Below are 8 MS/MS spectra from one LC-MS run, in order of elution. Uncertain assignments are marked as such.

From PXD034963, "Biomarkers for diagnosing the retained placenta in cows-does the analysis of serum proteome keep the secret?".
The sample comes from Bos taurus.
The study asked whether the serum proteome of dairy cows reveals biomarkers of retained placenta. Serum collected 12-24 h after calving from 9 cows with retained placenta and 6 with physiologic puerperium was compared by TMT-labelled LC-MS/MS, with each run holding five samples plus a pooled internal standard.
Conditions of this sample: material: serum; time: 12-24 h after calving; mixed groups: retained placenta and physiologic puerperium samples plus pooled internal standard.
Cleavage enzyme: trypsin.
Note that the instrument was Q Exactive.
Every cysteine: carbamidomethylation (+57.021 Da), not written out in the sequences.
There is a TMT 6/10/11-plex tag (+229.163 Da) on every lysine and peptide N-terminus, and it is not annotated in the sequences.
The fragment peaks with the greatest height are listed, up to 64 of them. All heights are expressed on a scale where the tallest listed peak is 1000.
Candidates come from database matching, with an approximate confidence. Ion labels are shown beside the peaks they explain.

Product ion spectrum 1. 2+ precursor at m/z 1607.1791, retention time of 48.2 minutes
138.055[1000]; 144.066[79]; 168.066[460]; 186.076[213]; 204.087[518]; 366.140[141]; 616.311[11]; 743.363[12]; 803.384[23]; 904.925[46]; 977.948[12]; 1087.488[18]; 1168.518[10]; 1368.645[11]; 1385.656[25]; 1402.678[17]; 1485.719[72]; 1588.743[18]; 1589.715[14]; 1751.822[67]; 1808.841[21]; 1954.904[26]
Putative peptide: not identified

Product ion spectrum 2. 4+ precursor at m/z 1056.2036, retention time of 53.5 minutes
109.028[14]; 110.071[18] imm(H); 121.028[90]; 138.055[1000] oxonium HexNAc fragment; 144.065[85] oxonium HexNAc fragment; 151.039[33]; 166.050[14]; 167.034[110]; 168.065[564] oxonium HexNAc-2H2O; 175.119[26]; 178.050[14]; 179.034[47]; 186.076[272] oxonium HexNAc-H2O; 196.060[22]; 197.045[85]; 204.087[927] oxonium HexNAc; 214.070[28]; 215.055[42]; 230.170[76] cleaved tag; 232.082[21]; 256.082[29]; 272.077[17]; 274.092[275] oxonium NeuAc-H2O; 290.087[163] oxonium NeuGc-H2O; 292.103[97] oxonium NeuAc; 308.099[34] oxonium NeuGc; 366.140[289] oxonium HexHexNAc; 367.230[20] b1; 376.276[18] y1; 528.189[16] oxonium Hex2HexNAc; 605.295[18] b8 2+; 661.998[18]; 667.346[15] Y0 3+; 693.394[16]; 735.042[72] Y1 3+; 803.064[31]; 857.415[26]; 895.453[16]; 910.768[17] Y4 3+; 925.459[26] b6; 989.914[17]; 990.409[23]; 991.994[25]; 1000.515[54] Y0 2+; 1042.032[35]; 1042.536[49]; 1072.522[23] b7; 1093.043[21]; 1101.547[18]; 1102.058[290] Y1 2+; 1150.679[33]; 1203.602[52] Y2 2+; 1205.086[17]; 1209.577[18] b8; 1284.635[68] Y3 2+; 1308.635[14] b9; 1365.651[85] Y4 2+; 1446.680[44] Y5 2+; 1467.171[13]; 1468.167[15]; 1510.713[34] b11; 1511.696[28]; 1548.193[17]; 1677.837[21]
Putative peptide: HTEQAEFHVSDN[Glycan:HexNAc4Hex5NeuAc1NeuGc1]K with an M+1 precursor, high, 90%
Formula: C165[13C]8H272N28[15N]2O90
Explained intensity: 82%
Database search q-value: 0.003

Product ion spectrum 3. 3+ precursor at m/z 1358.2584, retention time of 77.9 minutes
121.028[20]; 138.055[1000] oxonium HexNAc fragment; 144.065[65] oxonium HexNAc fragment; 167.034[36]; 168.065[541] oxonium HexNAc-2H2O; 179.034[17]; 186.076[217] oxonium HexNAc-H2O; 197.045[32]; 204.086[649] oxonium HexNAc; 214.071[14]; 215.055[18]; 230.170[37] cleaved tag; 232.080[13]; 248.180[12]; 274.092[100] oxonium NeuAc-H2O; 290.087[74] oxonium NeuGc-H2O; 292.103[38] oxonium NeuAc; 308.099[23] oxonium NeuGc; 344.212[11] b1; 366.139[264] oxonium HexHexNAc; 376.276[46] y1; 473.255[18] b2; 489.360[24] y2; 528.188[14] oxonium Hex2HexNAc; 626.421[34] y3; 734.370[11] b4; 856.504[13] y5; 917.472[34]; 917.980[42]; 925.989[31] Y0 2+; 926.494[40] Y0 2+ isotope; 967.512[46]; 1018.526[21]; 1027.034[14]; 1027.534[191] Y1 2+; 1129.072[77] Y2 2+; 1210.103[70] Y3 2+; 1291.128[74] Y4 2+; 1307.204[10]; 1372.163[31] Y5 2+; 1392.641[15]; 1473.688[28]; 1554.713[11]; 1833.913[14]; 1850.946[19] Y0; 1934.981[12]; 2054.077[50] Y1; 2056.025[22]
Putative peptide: NENFN[Glycan:HexNAc4Hex5NeuAc1NeuGc1]FTEHLK with an M+1 precursor, high, 90%
Formula: C162[13C]8H265N25[15N]2O86
Explained intensity: 90%
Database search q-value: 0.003
From protein: Haptoglobin (HP, Q2TBU0)
Position in protein: 282-292

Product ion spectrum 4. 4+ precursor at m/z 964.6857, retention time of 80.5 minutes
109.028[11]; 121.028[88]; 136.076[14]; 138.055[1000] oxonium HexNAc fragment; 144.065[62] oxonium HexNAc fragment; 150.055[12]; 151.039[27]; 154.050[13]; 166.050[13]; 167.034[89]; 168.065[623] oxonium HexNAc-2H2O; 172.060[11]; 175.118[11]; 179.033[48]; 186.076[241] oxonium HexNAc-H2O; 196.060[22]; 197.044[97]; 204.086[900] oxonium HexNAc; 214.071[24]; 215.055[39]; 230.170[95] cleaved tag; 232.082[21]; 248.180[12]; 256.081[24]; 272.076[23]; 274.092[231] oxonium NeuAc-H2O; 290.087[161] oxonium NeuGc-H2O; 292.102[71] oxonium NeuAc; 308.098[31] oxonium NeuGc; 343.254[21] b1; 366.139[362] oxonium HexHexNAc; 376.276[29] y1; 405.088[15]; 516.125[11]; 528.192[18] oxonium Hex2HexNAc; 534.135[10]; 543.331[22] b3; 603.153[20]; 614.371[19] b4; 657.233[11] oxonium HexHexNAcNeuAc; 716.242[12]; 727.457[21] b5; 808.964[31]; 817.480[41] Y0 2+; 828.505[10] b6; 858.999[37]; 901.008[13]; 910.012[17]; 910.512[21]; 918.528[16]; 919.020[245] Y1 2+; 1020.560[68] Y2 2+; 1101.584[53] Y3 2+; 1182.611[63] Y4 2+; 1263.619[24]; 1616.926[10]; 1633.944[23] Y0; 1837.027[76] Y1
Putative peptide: LAEALTTSQN[Glycan:HexNAc4Hex5NeuAc1NeuGc1]K with an M+1 precursor, high, 90%
Formula: C149[13C]8H262N22[15N]2O85
Explained intensity: 84%
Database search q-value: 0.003
From protein: Inter-alpha-trypsin inhibitor heavy chain H4 (ITIH4, Q3T052)
Position in protein: 199-209

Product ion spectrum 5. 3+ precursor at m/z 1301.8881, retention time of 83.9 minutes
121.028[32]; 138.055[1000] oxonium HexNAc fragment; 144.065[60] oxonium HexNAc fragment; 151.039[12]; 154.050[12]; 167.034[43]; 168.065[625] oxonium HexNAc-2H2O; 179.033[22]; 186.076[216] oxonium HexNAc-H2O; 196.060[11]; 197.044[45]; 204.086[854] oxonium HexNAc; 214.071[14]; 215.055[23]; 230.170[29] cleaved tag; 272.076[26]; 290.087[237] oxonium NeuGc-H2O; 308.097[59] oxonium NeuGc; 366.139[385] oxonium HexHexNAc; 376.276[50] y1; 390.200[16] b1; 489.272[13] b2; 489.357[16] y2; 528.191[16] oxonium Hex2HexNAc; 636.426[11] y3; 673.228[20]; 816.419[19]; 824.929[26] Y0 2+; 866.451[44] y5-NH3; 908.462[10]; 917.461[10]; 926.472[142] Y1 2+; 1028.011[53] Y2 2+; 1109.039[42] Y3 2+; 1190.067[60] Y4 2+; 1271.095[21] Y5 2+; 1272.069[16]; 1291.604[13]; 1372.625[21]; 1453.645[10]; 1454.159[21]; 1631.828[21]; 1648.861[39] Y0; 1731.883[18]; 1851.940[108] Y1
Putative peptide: CVYN[Glycan:HexNAc4Hex7NeuGc1]CSFIK with an M+1 precursor, high, 90%
Formula: C153[13C]8H258N20[15N]2O83S2
Explained intensity: 91%
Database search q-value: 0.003

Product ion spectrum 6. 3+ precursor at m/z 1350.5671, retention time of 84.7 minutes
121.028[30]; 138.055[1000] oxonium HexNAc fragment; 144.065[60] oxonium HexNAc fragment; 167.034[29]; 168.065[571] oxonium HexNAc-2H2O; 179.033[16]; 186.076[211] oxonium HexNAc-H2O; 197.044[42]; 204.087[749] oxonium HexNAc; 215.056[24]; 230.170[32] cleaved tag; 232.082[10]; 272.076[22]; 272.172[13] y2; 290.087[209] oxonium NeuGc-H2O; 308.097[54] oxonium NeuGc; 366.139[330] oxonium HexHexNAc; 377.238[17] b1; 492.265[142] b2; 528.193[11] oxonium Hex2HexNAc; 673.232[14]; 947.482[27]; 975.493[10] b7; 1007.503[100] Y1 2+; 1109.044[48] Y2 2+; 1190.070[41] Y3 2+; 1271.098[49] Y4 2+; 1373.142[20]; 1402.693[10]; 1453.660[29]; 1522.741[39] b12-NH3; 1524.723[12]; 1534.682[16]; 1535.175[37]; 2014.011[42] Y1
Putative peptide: FDPVTGEVN[Glycan:HexNAc4Hex5NeuGc2]STYPR with an M+2 precursor, high, 90%
Formula: C162[13C]4H260N25[15N]O89
Explained intensity: 92%
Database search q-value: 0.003
From protein: Hemopexin (HPX, Q3SZV7)
Position in protein: 210-223

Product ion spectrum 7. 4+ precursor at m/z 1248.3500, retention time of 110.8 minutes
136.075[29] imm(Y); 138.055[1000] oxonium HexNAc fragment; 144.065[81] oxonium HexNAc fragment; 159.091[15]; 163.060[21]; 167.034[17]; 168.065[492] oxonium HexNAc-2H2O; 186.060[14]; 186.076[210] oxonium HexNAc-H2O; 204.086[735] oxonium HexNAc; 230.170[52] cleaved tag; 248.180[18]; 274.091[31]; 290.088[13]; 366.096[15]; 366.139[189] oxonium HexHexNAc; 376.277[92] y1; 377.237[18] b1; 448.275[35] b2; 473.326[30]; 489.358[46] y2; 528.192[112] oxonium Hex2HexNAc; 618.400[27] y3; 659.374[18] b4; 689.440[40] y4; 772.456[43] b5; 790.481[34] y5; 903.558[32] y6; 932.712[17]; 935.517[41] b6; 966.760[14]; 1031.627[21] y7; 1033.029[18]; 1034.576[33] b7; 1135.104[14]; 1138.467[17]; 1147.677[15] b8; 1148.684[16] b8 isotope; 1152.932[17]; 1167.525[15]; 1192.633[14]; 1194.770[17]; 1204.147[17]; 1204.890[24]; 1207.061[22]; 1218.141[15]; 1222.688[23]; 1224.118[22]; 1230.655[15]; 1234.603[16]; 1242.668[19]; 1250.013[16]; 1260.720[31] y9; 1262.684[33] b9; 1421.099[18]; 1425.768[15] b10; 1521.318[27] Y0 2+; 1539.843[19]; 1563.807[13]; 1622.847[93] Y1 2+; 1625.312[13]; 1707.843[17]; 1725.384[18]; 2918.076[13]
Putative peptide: FAPNIYVLDYLN[Glycan:HexNAc4Hex7]ETQQLTAELK with an M+2 precursor, high, 90%
Formula: C209[13C]8H345N33[15N]2O96
Explained intensity: 85%
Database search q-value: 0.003
From protein: Alpha-2-macroglobulin (A2M, Q7SIH1)
Position in protein: 1017-1038

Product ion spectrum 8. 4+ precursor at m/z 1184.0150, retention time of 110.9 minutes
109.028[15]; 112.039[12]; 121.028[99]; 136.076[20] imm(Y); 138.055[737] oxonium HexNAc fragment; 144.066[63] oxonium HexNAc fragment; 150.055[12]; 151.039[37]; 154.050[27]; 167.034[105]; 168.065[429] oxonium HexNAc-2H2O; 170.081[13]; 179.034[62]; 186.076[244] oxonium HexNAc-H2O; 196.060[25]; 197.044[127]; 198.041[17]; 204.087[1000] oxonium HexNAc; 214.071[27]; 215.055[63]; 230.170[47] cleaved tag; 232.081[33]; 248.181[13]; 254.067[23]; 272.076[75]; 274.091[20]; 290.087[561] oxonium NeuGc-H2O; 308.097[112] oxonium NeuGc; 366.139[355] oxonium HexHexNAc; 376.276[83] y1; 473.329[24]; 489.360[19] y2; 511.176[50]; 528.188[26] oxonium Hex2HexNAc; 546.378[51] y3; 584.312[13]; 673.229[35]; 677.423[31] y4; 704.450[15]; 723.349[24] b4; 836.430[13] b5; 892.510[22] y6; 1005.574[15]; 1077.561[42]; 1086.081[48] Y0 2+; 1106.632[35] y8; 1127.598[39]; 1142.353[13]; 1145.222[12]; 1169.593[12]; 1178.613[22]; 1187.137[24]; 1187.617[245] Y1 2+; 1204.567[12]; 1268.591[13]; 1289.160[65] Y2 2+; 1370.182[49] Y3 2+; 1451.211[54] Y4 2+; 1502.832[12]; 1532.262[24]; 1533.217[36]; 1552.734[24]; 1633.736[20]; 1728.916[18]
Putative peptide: SNYELN[Glycan:HexNAc4Hex7NeuGc2]DTLSQMGIK with an M+1 precursor, high, 90%
Formula: C184[13C]8H313N27[15N]2O104S
Explained intensity: 77%
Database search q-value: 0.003